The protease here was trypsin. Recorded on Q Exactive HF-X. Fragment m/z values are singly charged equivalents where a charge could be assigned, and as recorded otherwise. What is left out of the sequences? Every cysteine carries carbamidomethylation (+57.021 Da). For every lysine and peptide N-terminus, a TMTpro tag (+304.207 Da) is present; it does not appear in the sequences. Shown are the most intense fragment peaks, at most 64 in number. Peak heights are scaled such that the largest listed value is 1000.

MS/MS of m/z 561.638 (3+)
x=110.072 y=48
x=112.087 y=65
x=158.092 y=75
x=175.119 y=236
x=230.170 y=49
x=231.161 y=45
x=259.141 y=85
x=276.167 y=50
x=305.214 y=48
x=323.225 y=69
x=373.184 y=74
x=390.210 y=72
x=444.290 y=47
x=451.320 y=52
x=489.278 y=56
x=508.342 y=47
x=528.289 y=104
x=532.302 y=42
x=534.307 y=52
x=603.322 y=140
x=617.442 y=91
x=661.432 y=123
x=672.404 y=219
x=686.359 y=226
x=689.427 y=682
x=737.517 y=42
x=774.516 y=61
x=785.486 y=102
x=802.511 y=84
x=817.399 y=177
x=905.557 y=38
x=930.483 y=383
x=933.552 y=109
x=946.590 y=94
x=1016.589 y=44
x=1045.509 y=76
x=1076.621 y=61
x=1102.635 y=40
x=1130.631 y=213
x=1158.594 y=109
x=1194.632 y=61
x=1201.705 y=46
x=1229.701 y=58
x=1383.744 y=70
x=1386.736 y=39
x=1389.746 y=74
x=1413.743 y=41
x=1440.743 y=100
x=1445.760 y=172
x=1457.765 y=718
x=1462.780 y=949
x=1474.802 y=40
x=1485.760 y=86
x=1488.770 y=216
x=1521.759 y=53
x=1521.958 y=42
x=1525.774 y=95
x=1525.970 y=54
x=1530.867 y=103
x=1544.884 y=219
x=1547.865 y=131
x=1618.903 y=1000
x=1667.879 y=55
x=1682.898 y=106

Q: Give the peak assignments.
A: 112.09 = R-NH3 immonium | 158.09 = y1-NH3 | 175.12 = y1 | 231.16 = b1 2+ | 259.14 = y2-NH3 | 276.17 = y2 | 305.21 = tag ion | 373.18 = y3-NH3 | 390.21 = y3 | 489.28 = y4 | 603.32 = y5 | 661.43 = a3 | 672.40 = b3-NH3 | 686.36 = y6-CH4SO | 689.43 = b3 | 774.52 = a4 | 785.49 = b4-NH3 | 802.51 = b4 | 817.40 = y7-CH4SO | 905.56 = a5 | 930.48 = y8-CH4SO | 933.55 = b5 | 1016.59 = b6-CH4SO | 1045.51 = y9-CH4SO | 1130.63 = b7-CH4SO | 1158.59 = y10-CH4SO | 1194.63 = b7 | 1229.70 = b8-CH4SO | 1682.90 = precursor

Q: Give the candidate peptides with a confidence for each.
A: RLDLMM[+15.9949]NVNTR (confidence 0.90); RLDLM[+15.9949]MNVNTR (confidence 0.05)
The doubt is over which residue is modified.

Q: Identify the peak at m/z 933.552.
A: m/z 933.552 = b5; the first 5 residues (RLDLM), charge 1+.